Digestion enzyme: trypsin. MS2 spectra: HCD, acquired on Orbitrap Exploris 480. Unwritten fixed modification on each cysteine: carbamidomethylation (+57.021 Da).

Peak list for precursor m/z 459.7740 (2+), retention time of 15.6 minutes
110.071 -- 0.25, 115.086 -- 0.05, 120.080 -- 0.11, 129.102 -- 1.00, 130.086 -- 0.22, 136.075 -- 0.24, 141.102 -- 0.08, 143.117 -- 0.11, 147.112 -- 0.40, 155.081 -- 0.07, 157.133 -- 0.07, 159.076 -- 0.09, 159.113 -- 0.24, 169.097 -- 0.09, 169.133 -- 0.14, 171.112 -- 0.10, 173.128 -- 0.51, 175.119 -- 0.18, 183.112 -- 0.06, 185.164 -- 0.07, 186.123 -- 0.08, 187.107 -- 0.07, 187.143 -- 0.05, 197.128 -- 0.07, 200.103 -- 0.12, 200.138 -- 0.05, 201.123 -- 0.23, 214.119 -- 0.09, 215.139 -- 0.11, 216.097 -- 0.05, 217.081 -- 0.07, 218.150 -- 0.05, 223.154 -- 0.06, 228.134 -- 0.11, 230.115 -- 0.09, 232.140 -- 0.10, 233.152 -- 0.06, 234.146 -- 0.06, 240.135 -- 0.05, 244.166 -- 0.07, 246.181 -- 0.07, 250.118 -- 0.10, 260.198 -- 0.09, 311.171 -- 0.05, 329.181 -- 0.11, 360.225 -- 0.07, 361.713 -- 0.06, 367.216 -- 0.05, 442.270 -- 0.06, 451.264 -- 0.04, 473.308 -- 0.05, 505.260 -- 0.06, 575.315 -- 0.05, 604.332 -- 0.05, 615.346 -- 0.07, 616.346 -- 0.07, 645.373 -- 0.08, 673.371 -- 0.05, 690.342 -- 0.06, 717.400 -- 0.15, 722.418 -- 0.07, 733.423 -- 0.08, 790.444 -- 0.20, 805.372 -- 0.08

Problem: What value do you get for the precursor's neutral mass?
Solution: Mass (neutral) 917.533 Da, computed as (m/z − 1.00728) × 2.

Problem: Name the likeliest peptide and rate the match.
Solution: KGPYINVK
Match confidence: 99%
Next best: nothing close

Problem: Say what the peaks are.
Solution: 129.102 y1-H2O | 130.086 y1-NH3 | 136.075 imm(Y) | 147.112 y1 | 169.097 b2-NH3 | 186.123 b2 | 246.181 y2 | 360.225 y3 | 367.216 y6++ | 451.264 precursor-NH3++ | 473.308 y4 | 645.373 a6 | 673.371 b6 | 733.423 y6 | 790.444 y7

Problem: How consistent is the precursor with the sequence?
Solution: Calculated m/z: 459.7740; error: 0.0 ppm.

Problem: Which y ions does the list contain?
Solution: y1, y2, y3, y4, y6 and y7.

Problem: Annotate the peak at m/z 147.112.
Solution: m/z 147.112 = y1; the last residue (K), charge 1+.

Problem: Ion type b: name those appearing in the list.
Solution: b2 and b6.